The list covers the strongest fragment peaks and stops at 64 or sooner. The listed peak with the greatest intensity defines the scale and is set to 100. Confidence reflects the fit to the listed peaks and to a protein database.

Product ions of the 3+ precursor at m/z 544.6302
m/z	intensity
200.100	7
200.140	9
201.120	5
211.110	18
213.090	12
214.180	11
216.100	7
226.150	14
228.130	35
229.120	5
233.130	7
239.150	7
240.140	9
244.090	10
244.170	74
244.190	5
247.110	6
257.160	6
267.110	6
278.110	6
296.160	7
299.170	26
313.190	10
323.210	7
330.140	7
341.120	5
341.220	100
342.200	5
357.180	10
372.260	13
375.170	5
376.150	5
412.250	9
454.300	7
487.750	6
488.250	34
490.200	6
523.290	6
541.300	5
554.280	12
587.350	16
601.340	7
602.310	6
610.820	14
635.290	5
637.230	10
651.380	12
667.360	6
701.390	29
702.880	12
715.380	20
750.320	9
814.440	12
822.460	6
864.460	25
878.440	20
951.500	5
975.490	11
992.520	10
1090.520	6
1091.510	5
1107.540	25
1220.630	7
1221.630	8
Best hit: VQALLDQYNSQKPK
Confidence in the match: 99%
Other possibilities: none
Modifications: none
Molecular formula: C72H118N20O23
Mass error: +0.6 ppm
Backbone bonds with an ion: 10 of 13
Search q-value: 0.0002
From protein: Catalase (Cat, P04762)
Observed mass: 1630.869 Da
Order not fixed by the main ion series: V1-Q2, S10-Q11, P13-K14
Fragment assignments:
y_2: 244.170
b_2: 228.130
y_8-NH3 2+: 488.250
y_6: 701.390
b_3: 299.170
y_9: 1107.540
y_7: 864.460
b_2-NH3: 211.110
y_5: 587.350
y_10 2+: 610.820
y_3: 372.260
y_12 2+: 702.880
y_9 2+: 554.280
y_8-NH3: 975.490
int(LDQ): 357.180
y_8: 992.520
int(QAL): 313.190
a_2: 200.140
b_4: 412.250
y_10 isotope: 1221.630
y_10: 1220.630
int(NSQ): 330.140
int(SQ): 216.100
y_9-NH3: 1090.520
y_10-NH3 2+: 602.310
y_8-H2O 2+: 487.750
int(QK): 257.160
y_11 2+: 667.360
y_6-H2O 2+: 342.200
int(LD): 229.120

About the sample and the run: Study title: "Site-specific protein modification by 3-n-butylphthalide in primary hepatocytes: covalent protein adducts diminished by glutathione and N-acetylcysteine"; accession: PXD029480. Organism: Rattus norvegicus. Enzymatic digestion was performed using trypsin. The data come from Q Exactive HF-X.